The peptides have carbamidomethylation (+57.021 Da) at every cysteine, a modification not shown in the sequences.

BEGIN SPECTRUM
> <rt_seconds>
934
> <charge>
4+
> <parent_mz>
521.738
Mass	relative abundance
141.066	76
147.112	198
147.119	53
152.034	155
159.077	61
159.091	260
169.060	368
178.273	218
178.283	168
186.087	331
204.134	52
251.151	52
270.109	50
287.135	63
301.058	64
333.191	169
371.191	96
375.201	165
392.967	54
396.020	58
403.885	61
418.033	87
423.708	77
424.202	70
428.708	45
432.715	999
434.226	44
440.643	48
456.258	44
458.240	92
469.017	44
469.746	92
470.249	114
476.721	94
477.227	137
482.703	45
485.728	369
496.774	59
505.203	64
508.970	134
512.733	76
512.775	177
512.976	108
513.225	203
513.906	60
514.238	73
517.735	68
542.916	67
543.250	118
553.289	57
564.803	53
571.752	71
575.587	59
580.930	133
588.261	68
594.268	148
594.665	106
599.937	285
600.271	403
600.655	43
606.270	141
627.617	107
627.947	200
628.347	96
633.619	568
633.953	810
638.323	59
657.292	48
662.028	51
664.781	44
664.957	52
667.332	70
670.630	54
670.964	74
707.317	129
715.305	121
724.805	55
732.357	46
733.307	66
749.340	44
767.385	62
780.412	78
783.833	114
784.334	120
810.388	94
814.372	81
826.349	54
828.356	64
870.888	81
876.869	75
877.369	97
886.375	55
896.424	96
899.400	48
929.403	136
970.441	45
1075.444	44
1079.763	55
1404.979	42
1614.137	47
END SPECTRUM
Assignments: 147.11 [y1], 333.19 [y2], 470.25 [y3], 371.19 [y5++], 428.71 [y6++], 970.44 [y8], 485.73 [y8++], 571.75 [y10++], 513.91 [y14+++], 542.92 [y15+++], 870.89 [y16++], 580.93 [y16+++], 899.40 [y17++], 599.94 [y17+++], 633.62 [y18+++], 186.09 [b2], 287.14 [b3], 476.72 [y8-H2O++], 169.06 [b2-NH3], 270.11 [b3-NH3], 828.36 [b9-NH3], 159.09 [W immonium], 514.24 [y14+++ iso1], 543.25 [y15+++ iso1], 600.27 [y17+++ iso1], 633.95 [y18+++ iso1]
Likeliest peptide: GQTGNSSRGPGDGGN[+0.9840]RDHWK
How sure: 90%
Other possibilities: GQTGNSSRGPGDGGNR[+0.9840]DHWK (confidence 5%)
The fragments leave the site open.
PTMs: deamidation on N15
Chemical formula: C83H126N32O32
Theoretical neutral mass: 2082.9216 Da
Intensity explained: 41%
Bonds covered: 12 of 19
Protein's organism: Homo sapiens
Precursor neutral mass: 2082.923 Da

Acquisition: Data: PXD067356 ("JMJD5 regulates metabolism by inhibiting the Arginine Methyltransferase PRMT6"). Organisms in this study: Homo sapiens and Mus musculus. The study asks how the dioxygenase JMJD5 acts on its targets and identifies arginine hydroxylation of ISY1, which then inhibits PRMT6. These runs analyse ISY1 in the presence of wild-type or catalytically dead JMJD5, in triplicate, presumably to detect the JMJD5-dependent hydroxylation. Sample conditions: genotype: JMJD5 catalytically dead mutant. The digestion used trypsin. Mass spectrometer Orbitrap Fusion Lumos, fragmentation HCD.